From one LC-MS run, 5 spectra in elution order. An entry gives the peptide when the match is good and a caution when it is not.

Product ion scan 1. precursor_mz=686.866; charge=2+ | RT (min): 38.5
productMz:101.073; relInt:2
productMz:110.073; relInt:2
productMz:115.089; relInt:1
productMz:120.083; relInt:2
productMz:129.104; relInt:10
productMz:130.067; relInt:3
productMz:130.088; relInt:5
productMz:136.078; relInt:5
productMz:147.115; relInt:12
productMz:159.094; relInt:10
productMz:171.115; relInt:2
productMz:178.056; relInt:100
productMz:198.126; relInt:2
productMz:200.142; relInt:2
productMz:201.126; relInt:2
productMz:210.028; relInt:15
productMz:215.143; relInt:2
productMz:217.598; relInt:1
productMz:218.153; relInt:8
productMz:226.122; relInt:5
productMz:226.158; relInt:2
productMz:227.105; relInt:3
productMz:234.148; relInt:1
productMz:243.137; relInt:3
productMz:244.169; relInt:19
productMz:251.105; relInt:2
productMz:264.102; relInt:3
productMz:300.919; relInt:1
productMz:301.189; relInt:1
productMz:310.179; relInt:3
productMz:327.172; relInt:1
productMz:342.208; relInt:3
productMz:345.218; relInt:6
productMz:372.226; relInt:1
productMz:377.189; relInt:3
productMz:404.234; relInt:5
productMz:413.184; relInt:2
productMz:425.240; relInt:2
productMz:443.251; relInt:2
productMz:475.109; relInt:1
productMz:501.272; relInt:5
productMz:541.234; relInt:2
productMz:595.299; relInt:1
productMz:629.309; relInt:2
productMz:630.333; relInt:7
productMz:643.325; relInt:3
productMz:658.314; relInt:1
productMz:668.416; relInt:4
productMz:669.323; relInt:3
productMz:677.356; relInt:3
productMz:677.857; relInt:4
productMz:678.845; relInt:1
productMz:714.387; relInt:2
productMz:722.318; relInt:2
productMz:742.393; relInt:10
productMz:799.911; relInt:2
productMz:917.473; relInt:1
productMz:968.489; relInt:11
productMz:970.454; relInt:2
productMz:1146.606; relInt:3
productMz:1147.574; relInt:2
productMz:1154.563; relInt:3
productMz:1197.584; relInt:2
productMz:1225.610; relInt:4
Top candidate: NRQETLPEWAK with an M+1 precursor, probability 99%
Modifications: none
Chemical formula: C60H94N18O19
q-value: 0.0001
Protein's organism: Carnobacterium maltaromaticum
Peak labels:
productMz:101.073; relInt:2; ann:Imm-Q
productMz:110.073; relInt:2; ann:?
productMz:115.089; relInt:1; ann:?
productMz:120.083; relInt:2; ann:?
productMz:129.104; relInt:10; ann:y1-H2O
productMz:130.067; relInt:3; ann:?
productMz:130.088; relInt:5; ann:y1-NH3
productMz:136.078; relInt:5; ann:?
productMz:147.115; relInt:12; ann:y1
productMz:159.094; relInt:10; ann:Imm-W
productMz:171.115; relInt:2; ann:?
productMz:178.056; relInt:100; ann:?
productMz:198.126; relInt:2; ann:?
productMz:200.142; relInt:2; ann:y2-H2O
productMz:201.126; relInt:2; ann:y2-NH3
productMz:210.028; relInt:15; ann:?
productMz:215.143; relInt:2; ann:?
productMz:217.598; relInt:1; ann:?
productMz:218.153; relInt:8; ann:y2
productMz:226.122; relInt:5; ann:?
productMz:226.158; relInt:2; ann:?
productMz:227.105; relInt:3; ann:?
productMz:234.148; relInt:1; ann:?
productMz:243.137; relInt:3; ann:?
productMz:244.169; relInt:19; ann:?
productMz:251.105; relInt:2; ann:?
productMz:264.102; relInt:3; ann:?
productMz:300.919; relInt:1; ann:?
productMz:301.189; relInt:1; ann:?
productMz:310.179; relInt:3; ann:?
productMz:327.172; relInt:1; ann:?
productMz:342.208; relInt:3; ann:?
productMz:345.218; relInt:6; ann:?
productMz:372.226; relInt:1; ann:?
productMz:377.189; relInt:3; ann:?
productMz:404.234; relInt:5; ann:y3
productMz:413.184; relInt:2; ann:internal PEW
productMz:425.240; relInt:2; ann:?
productMz:443.251; relInt:2; ann:?
productMz:475.109; relInt:1; ann:?
productMz:501.272; relInt:5; ann:?
productMz:541.234; relInt:2; ann:?
productMz:595.299; relInt:1; ann:?
productMz:629.309; relInt:2; ann:b5
productMz:630.333; relInt:7; ann:y5
productMz:643.325; relInt:3; ann:?
productMz:658.314; relInt:1; ann:?
productMz:668.416; relInt:4; ann:?
productMz:669.323; relInt:3; ann:?
productMz:677.356; relInt:3; ann:parent-H2O 2+
productMz:677.857; relInt:4; ann:parent-H2O 2+ 13C
productMz:678.845; relInt:1; ann:?
productMz:714.387; relInt:2; ann:?
productMz:722.318; relInt:2; ann:?
productMz:742.393; relInt:10; ann:b6
productMz:799.911; relInt:2; ann:?
productMz:917.473; relInt:1; ann:?
productMz:968.489; relInt:11; ann:b8
productMz:970.454; relInt:2; ann:?
productMz:1146.606; relInt:3; ann:?
productMz:1147.574; relInt:2; ann:?
productMz:1154.563; relInt:3; ann:b9
productMz:1197.584; relInt:2; ann:?
productMz:1225.610; relInt:4; ann:b10

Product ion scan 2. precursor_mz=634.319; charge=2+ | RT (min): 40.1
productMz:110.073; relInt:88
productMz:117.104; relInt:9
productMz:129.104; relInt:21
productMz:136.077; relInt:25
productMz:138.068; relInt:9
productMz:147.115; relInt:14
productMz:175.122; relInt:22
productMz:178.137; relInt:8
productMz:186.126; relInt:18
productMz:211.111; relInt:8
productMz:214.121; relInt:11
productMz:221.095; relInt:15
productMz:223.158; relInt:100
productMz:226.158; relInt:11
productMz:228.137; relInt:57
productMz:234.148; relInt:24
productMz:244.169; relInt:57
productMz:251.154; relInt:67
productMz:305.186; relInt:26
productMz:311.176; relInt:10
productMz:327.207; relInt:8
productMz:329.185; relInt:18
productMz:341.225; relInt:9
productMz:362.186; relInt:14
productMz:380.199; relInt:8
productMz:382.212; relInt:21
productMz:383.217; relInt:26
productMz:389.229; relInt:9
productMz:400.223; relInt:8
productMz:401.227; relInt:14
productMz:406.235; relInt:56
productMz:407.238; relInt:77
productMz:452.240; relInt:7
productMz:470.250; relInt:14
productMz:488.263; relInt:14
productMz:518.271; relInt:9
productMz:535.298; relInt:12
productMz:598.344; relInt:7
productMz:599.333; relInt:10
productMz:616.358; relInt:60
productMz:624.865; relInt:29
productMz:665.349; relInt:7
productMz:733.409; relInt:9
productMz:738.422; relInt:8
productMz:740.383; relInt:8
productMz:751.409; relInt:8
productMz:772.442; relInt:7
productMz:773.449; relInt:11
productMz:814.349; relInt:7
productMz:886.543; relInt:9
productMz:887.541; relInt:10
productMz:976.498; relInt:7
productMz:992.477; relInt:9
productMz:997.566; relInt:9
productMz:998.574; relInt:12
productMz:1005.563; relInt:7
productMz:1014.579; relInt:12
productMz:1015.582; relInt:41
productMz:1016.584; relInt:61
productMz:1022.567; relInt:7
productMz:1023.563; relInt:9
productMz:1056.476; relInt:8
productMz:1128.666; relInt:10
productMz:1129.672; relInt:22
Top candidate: no peptide assigned

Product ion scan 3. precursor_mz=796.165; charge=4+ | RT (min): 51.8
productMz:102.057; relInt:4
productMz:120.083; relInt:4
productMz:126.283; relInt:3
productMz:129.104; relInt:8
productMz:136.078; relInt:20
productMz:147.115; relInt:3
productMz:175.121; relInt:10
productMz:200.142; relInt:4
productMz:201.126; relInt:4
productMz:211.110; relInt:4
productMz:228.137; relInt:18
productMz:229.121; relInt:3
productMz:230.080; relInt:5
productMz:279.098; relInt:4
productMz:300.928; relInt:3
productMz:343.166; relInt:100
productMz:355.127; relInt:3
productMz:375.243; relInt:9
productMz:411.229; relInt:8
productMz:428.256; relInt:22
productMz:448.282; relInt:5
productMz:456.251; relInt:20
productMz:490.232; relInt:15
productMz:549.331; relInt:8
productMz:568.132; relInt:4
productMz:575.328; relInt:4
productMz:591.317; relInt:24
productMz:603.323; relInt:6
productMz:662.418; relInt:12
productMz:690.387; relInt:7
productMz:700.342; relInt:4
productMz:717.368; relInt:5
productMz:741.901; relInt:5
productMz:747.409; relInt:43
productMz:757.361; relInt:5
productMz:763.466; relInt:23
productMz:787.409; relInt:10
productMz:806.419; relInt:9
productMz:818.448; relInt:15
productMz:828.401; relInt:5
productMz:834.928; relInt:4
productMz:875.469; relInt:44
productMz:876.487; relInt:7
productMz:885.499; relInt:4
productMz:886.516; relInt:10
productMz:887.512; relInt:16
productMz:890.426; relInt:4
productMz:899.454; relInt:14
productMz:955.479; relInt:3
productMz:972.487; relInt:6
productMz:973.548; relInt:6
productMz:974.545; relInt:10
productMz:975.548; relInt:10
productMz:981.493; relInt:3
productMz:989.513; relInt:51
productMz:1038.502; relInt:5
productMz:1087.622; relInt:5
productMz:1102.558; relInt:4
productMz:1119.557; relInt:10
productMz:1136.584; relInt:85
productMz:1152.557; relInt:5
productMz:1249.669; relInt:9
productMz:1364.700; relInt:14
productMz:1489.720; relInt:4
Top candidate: KVWVIGVDRDQDAEGEYDGGNLTLTSTLK with an M+2 precursor, probability 90%
Modifications: none
Chemical formula: C138H219N37O49
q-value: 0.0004
Protein's organism: Carnobacterium maltaromaticum
Peak labels:
productMz:102.057; relInt:4; ann:Imm-E
productMz:120.083; relInt:4; ann:?
productMz:126.283; relInt:3; ann:?
productMz:129.104; relInt:8; ann:y1-H2O
productMz:136.078; relInt:20; ann:Imm-Y
productMz:147.115; relInt:3; ann:y1
productMz:175.121; relInt:10; ann:?
productMz:200.142; relInt:4; ann:?
productMz:201.126; relInt:4; ann:?
productMz:211.110; relInt:4; ann:?
productMz:228.137; relInt:18; ann:?
productMz:229.121; relInt:3; ann:?
productMz:230.080; relInt:5; ann:?
productMz:279.098; relInt:4; ann:?
productMz:300.928; relInt:3; ann:?
productMz:343.166; relInt:100; ann:?
productMz:355.127; relInt:3; ann:?
productMz:375.243; relInt:9; ann:?
productMz:411.229; relInt:8; ann:?
productMz:428.256; relInt:22; ann:?
productMz:448.282; relInt:5; ann:y4
productMz:456.251; relInt:20; ann:?
productMz:490.232; relInt:15; ann:?
productMz:549.331; relInt:8; ann:y5
productMz:568.132; relInt:4; ann:?
productMz:575.328; relInt:4; ann:?
productMz:591.317; relInt:24; ann:?
productMz:603.323; relInt:6; ann:?
productMz:662.418; relInt:12; ann:y6
productMz:690.387; relInt:7; ann:?
productMz:700.342; relInt:4; ann:?
productMz:717.368; relInt:5; ann:?
productMz:741.901; relInt:5; ann:b13 2+
productMz:747.409; relInt:43; ann:?
productMz:757.361; relInt:5; ann:?
productMz:763.466; relInt:23; ann:y7
productMz:787.409; relInt:10; ann:?
productMz:806.419; relInt:9; ann:b14 2+
productMz:818.448; relInt:15; ann:?
productMz:828.401; relInt:5; ann:?
productMz:834.928; relInt:4; ann:b15 2+
productMz:875.469; relInt:44; ann:?
productMz:876.487; relInt:7; ann:?
productMz:885.499; relInt:4; ann:?
productMz:886.516; relInt:10; ann:?
productMz:887.512; relInt:16; ann:?
productMz:890.426; relInt:4; ann:?
productMz:899.454; relInt:14; ann:b16 2+
productMz:955.479; relInt:3; ann:?
productMz:972.487; relInt:6; ann:?
productMz:973.548; relInt:6; ann:?
productMz:974.545; relInt:10; ann:?
productMz:975.548; relInt:10; ann:?
productMz:981.493; relInt:3; ann:?
productMz:989.513; relInt:51; ann:?
productMz:1038.502; relInt:5; ann:b18 2+
productMz:1087.622; relInt:5; ann:y11-NH3
productMz:1102.558; relInt:4; ann:?
productMz:1119.557; relInt:10; ann:?
productMz:1136.584; relInt:85; ann:?
productMz:1152.557; relInt:5; ann:?
productMz:1249.669; relInt:9; ann:?
productMz:1364.700; relInt:14; ann:?
productMz:1489.720; relInt:4; ann:?

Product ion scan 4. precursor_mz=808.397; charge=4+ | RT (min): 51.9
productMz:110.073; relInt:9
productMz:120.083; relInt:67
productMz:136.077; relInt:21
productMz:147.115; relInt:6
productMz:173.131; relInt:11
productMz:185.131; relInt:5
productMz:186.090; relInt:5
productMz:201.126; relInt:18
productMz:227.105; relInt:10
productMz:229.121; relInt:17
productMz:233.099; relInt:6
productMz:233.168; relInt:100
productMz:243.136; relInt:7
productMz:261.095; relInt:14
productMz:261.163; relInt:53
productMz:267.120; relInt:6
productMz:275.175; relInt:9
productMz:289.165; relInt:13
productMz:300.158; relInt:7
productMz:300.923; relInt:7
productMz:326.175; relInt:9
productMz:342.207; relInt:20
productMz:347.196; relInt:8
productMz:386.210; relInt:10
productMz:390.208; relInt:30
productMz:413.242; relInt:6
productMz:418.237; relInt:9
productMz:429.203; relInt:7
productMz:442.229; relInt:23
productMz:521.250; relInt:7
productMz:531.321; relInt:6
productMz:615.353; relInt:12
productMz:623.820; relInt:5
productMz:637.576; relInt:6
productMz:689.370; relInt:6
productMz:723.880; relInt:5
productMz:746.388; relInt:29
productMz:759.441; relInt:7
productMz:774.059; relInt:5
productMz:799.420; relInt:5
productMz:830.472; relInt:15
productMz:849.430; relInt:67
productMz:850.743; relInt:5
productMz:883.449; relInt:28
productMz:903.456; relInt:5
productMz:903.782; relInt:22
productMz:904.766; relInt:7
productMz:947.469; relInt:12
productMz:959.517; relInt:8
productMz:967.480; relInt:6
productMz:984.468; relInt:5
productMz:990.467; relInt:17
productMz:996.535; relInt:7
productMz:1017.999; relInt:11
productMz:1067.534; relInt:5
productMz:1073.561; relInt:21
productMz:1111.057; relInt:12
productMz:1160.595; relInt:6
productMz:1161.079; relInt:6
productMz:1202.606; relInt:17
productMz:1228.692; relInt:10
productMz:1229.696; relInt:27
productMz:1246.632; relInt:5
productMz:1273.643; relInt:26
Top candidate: FLEMYPEVSVTKDEDTVSYIHGATVENR with an M+1 precursor, probability 99%
Modifications: none
Chemical formula: C142H217N35O49S
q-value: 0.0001
Protein's organism: Carnobacterium maltaromaticum
Peak labels:
productMz:110.073; relInt:9; ann:Imm-H
productMz:120.083; relInt:67; ann:Imm-F
productMz:136.077; relInt:21; ann:Imm-Y
productMz:147.115; relInt:6; ann:?
productMz:173.131; relInt:11; ann:internal VT-CO
productMz:185.131; relInt:5; ann:?
productMz:186.090; relInt:5; ann:?
productMz:201.126; relInt:18; ann:internal VT
productMz:227.105; relInt:10; ann:internal PE
productMz:229.121; relInt:17; ann:internal EV
productMz:233.099; relInt:6; ann:internal EM-CO
productMz:233.168; relInt:100; ann:a2
productMz:243.136; relInt:7; ann:internal LE
productMz:261.095; relInt:14; ann:internal EM
productMz:261.163; relInt:53; ann:b2
productMz:267.120; relInt:6; ann:?
productMz:275.175; relInt:9; ann:?
productMz:289.165; relInt:13; ann:y2
productMz:300.158; relInt:7; ann:?
productMz:300.923; relInt:7; ann:?
productMz:326.175; relInt:9; ann:internal PEV
productMz:342.207; relInt:20; ann:?
productMz:347.196; relInt:8; ann:?
productMz:386.210; relInt:10; ann:?
productMz:390.208; relInt:30; ann:b3
productMz:413.242; relInt:6; ann:?
productMz:418.237; relInt:9; ann:?
productMz:429.203; relInt:7; ann:?
productMz:442.229; relInt:23; ann:y8 2+
productMz:521.250; relInt:7; ann:b4
productMz:531.321; relInt:6; ann:?
productMz:615.353; relInt:12; ann:?
productMz:623.820; relInt:5; ann:y11 2+
productMz:637.576; relInt:6; ann:?
productMz:689.370; relInt:6; ann:y6
productMz:723.880; relInt:5; ann:y13 2+
productMz:746.388; relInt:29; ann:y7
productMz:759.441; relInt:7; ann:?
productMz:774.059; relInt:5; ann:y21 3+
productMz:799.420; relInt:5; ann:?
productMz:830.472; relInt:15; ann:?
productMz:849.430; relInt:67; ann:y23 3+
productMz:850.743; relInt:5; ann:?
productMz:883.449; relInt:28; ann:y8
productMz:903.456; relInt:5; ann:?
productMz:903.782; relInt:22; ann:y24 3+
productMz:904.766; relInt:7; ann:?
productMz:947.469; relInt:12; ann:y25 3+
productMz:959.517; relInt:8; ann:?
productMz:967.480; relInt:6; ann:y17 2+
productMz:984.468; relInt:5; ann:?
productMz:990.467; relInt:17; ann:y26 3+
productMz:996.535; relInt:7; ann:y9
productMz:1017.999; relInt:11; ann:y18 2+
productMz:1067.534; relInt:5; ann:y19 2+
productMz:1073.561; relInt:21; ann:?
productMz:1111.057; relInt:12; ann:y20 2+
productMz:1160.595; relInt:6; ann:y21 2+
productMz:1161.079; relInt:6; ann:?
productMz:1202.606; relInt:17; ann:?
productMz:1228.692; relInt:10; ann:?
productMz:1229.696; relInt:27; ann:?
productMz:1246.632; relInt:5; ann:y11
productMz:1273.643; relInt:26; ann:y23 2+

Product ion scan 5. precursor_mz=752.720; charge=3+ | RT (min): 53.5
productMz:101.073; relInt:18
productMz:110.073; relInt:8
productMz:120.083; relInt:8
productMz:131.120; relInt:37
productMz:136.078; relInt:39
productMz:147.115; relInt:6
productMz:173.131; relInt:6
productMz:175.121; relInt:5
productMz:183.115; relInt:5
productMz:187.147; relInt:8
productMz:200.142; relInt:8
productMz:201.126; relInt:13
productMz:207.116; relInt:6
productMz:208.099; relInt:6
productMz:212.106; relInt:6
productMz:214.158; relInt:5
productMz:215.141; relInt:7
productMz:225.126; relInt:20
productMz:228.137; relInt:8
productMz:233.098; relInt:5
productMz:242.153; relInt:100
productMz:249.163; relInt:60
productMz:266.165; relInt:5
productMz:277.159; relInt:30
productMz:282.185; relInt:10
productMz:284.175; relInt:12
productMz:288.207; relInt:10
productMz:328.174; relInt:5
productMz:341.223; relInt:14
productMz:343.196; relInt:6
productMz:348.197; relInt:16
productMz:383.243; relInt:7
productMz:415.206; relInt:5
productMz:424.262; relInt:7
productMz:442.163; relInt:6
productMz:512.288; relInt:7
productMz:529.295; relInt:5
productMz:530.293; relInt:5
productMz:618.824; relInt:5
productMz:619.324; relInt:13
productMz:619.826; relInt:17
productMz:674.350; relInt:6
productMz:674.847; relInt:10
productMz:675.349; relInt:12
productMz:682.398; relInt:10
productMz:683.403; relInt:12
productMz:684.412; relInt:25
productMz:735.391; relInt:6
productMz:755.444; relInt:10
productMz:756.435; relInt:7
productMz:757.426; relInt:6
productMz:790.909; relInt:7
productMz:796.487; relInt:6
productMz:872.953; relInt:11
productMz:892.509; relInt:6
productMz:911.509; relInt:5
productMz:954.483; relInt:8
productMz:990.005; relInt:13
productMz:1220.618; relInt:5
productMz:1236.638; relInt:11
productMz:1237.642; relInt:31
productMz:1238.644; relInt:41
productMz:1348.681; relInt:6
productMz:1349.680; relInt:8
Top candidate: YIAYFQNFTNTHAPVAELR with an M+1 precursor, probability 99%
Modifications: none
Chemical formula: C105H151N27O29
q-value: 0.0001
Protein's organism: Carnobacterium maltaromaticum
Peak labels:
productMz:101.073; relInt:18; ann:Imm-Q
productMz:110.073; relInt:8; ann:Imm-H
productMz:120.083; relInt:8; ann:Imm-F
productMz:131.120; relInt:37; ann:?
productMz:136.078; relInt:39; ann:Imm-Y
productMz:147.115; relInt:6; ann:?
productMz:173.131; relInt:6; ann:?
productMz:175.121; relInt:5; ann:y1
productMz:183.115; relInt:5; ann:?
productMz:187.147; relInt:8; ann:?
productMz:200.142; relInt:8; ann:?
productMz:201.126; relInt:13; ann:?
productMz:207.116; relInt:6; ann:?
productMz:208.099; relInt:6; ann:?
productMz:212.106; relInt:6; ann:?
productMz:214.158; relInt:5; ann:?
productMz:215.141; relInt:7; ann:?
productMz:225.126; relInt:20; ann:?
productMz:228.137; relInt:8; ann:?
productMz:233.098; relInt:5; ann:?
productMz:242.153; relInt:100; ann:?
productMz:249.163; relInt:60; ann:a2
productMz:266.165; relInt:5; ann:?
productMz:277.159; relInt:30; ann:b2
productMz:282.185; relInt:10; ann:?
productMz:284.175; relInt:12; ann:?
productMz:288.207; relInt:10; ann:y2
productMz:328.174; relInt:5; ann:?
productMz:341.223; relInt:14; ann:?
productMz:343.196; relInt:6; ann:?
productMz:348.197; relInt:16; ann:b3
productMz:383.243; relInt:7; ann:?
productMz:415.206; relInt:5; ann:?
productMz:424.262; relInt:7; ann:?
productMz:442.163; relInt:6; ann:?
productMz:512.288; relInt:7; ann:?
productMz:529.295; relInt:5; ann:?
productMz:530.293; relInt:5; ann:?
productMz:618.824; relInt:5; ann:?
productMz:619.324; relInt:13; ann:?
productMz:619.826; relInt:17; ann:?
productMz:674.350; relInt:6; ann:?
productMz:674.847; relInt:10; ann:?
productMz:675.349; relInt:12; ann:?
productMz:682.398; relInt:10; ann:?
productMz:683.403; relInt:12; ann:?
productMz:684.412; relInt:25; ann:y6
productMz:735.391; relInt:6; ann:y13 2+
productMz:755.444; relInt:10; ann:y7
productMz:756.435; relInt:7; ann:?
productMz:757.426; relInt:6; ann:?
productMz:790.909; relInt:7; ann:y14-NH3 2+
productMz:796.487; relInt:6; ann:?
productMz:872.953; relInt:11; ann:y15 2+
productMz:892.509; relInt:6; ann:y8
productMz:911.509; relInt:5; ann:?
productMz:954.483; relInt:8; ann:y16 2+
productMz:990.005; relInt:13; ann:y17 2+
productMz:1220.618; relInt:5; ann:?
productMz:1236.638; relInt:11; ann:?
productMz:1237.642; relInt:31; ann:?
productMz:1238.644; relInt:41; ann:?
productMz:1348.681; relInt:6; ann:?
productMz:1349.680; relInt:8; ann:?

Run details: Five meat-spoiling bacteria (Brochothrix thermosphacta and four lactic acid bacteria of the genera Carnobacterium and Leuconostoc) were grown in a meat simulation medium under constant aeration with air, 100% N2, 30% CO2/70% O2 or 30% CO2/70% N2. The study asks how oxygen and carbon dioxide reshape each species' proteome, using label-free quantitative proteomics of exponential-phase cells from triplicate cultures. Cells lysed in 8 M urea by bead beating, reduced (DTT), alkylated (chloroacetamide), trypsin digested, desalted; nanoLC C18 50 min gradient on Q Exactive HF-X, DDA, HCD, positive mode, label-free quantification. Conditions of this sample: material: bacterial cells; medium: meat simulation medium; time: exponential growth phase. Peptides were produced with trypsin as the protease. Instrument: Q Exactive HF-X (fragmentation by HCD).